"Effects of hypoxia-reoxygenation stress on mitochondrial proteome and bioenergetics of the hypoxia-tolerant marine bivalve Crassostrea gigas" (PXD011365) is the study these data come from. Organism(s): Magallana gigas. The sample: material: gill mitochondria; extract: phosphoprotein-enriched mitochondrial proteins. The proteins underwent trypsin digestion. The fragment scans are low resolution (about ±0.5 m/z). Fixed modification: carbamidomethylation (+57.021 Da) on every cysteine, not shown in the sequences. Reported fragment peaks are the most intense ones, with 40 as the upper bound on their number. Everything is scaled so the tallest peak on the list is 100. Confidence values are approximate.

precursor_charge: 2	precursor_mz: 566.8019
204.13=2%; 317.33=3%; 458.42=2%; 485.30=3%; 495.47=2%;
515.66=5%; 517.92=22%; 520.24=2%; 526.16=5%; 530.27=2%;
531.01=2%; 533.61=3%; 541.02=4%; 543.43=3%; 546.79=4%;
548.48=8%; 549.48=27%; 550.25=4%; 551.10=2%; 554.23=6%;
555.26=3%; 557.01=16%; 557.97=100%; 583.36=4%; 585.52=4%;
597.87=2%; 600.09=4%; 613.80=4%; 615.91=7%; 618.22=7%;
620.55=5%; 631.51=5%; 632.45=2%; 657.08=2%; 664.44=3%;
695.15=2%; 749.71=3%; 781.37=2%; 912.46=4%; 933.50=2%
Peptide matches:
#1 QASNTNSLLGK	99%
Mods: none
Calculated monoisotopic mass: 1131.5884 Da
Matched intensity: 41%
Protein: Uncharacterized protein (A0A8W8IP63)
Position in protein: 211-221
Protein's organism: Magallana gigas
Measured neutral mass: 1131.589 Da
Order not shown by the fragments: Q1-A2, S3-T5, N6-L8, G10-K11
Ion assignments:
204.13=2% (y2); 317.33=3% (y3); 458.42=2% (unassigned); 485.30=3% (b5-NH3); 495.47=2% (unassigned);
515.66=5% (unassigned); 517.92=22% (unassigned); 520.24=2% (unassigned); 526.16=5% (unassigned); 530.27=2% (unassigned);
531.01=2% (unassigned); 533.61=3% (unassigned); 541.02=4% (unassigned); 543.43=3% (unassigned); 546.79=4% (unassigned);
548.48=8% (unassigned); 549.48=27% (unassigned); 550.25=4% (unassigned); 551.10=2% (unassigned); 554.23=6% (unassigned);
555.26=3% (unassigned); 557.01=16% (unassigned); 557.97=100% (precursor-H2O++); 583.36=4% (unassigned); 585.52=4% (unassigned);
597.87=2% (unassigned); 600.09=4% (unassigned); 613.80=4% (unassigned); 615.91=7% (unassigned); 618.22=7% (unassigned);
620.55=5% (unassigned); 631.51=5% (y6); 632.45=2% (y6 iso1); 657.08=2% (unassigned); 664.44=3% (unassigned);
695.15=2% (unassigned); 749.71=3% (unassigned); 781.37=2% (unassigned); 912.46=4% (b9-NH3); 933.50=2% (y9)